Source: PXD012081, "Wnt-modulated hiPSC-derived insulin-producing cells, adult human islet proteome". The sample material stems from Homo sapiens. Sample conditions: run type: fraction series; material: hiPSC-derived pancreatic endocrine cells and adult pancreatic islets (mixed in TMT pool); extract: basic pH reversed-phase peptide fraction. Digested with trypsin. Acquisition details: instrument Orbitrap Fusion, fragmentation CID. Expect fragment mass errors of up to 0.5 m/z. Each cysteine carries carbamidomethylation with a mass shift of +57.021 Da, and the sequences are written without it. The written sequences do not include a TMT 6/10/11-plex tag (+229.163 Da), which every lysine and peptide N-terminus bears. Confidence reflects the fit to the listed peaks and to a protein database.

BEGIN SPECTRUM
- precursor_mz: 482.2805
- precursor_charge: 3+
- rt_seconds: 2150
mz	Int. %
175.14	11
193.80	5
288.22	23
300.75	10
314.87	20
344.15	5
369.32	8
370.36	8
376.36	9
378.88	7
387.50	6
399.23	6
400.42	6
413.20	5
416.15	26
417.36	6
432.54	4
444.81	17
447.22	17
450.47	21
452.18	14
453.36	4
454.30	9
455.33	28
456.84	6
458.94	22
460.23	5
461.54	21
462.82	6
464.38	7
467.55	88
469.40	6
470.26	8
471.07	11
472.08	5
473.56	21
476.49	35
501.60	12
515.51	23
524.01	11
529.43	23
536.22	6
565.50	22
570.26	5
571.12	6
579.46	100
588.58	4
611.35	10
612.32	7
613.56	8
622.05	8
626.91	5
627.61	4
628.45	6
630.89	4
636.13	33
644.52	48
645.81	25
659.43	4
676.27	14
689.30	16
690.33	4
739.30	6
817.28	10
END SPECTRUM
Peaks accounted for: 175.14 = y1 | 288.22 = y2 | 416.15 = y3 | 529.43 = y4 | 689.30 = y5 | 817.28 = y6 | 193.80 = b1^2 | 628.45 = b3 | 314.87 = b3^2 | 378.88 = b4^2 | 458.94 = b5^2 | 515.51 = b6^2 | 579.46 = b7^2 | 636.13 = b8^2 | 399.23 = y3-NH3 | 611.35 = b3-NH3 | 476.49 = parent-H2O^3 | 690.33 = y5 13C
Candidate sequences:
1. RLEQCLQLR (confidence 99%)
Modifications: only the fixed ones
Protein: Kalirin (KALRN, O60229)
Protein's organism: Homo sapiens
Measured neutral mass: 1443.820 Da
Residues whose order the peaks leave open: L2-E3